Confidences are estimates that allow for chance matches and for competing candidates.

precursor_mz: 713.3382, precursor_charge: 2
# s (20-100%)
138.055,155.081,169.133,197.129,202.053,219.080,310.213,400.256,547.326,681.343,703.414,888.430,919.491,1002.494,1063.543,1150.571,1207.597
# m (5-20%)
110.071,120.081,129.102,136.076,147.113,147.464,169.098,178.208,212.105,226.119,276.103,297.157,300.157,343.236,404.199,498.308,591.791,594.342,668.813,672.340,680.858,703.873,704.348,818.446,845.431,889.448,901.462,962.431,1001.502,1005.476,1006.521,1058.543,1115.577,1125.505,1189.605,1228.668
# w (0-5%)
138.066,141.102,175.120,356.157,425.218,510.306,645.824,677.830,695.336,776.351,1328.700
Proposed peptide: AM[Oxidation]GSGSTDGVFGPVK
Match confidence: high
Modified residues: oxidation on M2
Molecular formula: C60H96N16O22S
Precursor error: +0.9 ppm
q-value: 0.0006
Neutral mass: 1424.662 Da
Peptide ends: one end was not made by the enzyme
Order taken from the database: A1-M2, G9-V10, P13-V14
Identified fragments:
imm(F) 120.081
y1-H2O 129.102
y1 147.113
b2-CH4SO 155.081
int. PV-CO 169.133
int. PV 197.129
b3-CH4SO 212.105
b2 219.080
b3 276.103
y3 343.236
b5-CH4SO 356.157
y4 400.256
y5 547.326
y14-H2O++ 668.813
p-CH4SO++ 681.343
y7 703.414
y8 818.446
y9 919.491
b11-CH4SO 962.431
y10 1006.521
y11 1063.543
y12 1150.571
y13 1207.597

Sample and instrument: Recorded for this sample: run type: standard; material: synthetic tryptic peptide pool. How were the spectra acquired? On Orbitrap Fusion ETD, using HCD. Material: synthetic peptides.